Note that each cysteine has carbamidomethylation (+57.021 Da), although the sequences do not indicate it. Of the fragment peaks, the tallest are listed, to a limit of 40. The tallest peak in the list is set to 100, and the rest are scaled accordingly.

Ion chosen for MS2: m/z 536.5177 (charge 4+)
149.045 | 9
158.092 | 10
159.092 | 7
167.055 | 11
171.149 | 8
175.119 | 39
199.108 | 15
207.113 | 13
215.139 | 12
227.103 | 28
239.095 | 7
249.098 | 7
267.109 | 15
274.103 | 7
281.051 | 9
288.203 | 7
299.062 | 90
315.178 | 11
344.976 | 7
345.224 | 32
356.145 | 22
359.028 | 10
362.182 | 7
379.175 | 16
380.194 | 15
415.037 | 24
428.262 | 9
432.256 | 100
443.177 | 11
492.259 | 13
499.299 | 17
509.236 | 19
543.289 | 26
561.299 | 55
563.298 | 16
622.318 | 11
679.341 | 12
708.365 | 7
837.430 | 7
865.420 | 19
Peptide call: IEHELGWKPEESFESGIR [confident, 99%]
Modifications: none | Calculated mass: 2142.0382 Da | Error: +1.6 ppm | Share of listed intensity explained: 64% | Cleavages seen: 11 of 17 | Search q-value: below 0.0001 | From protein: dTDP-glucose 4,6-dehydratase (rmlB, B6EPD7) | Taxon: Aliivibrio salmonicida | Observed mass: 2142.042 Da | Order not shown by the fragments: I1-H3, K8-S12
Marked peaks: y1-17 at 158.092, imm(W) at 159.092, y1 at 175.119, internal PE-28 at 199.108, a2 at 215.139, internal PE at 227.103, internal EH-18 at 249.098, internal EH at 267.109, y2 at 288.203, y3 at 345.224, internal PEE at 356.145, b3-18 at 362.182, b3 at 380.194, y4 at 432.256, internal PEES at 443.177, b4 at 509.236, y5-18 at 543.289, y5 at 561.299, b5 at 622.318, b6 at 679.341, y6 at 708.365, a7 at 837.430, b7 at 865.420
Probably co-isolated: ASDVDAENELALGM(ox)R (3+), giving b3 at 274.103, y3 at 379.175, y4 at 492.259, y5 at 563.298

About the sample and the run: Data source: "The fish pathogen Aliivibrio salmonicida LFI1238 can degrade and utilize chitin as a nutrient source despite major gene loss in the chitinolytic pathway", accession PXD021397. Sample species: Aliivibrio salmonicida LFI1238. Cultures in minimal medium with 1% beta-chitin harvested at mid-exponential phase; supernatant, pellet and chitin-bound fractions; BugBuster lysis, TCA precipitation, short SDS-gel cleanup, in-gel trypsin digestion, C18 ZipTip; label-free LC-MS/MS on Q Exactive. Peptides were generated by digestion with trypsin. Instrument = Q Exactive; fragmentation = HCD.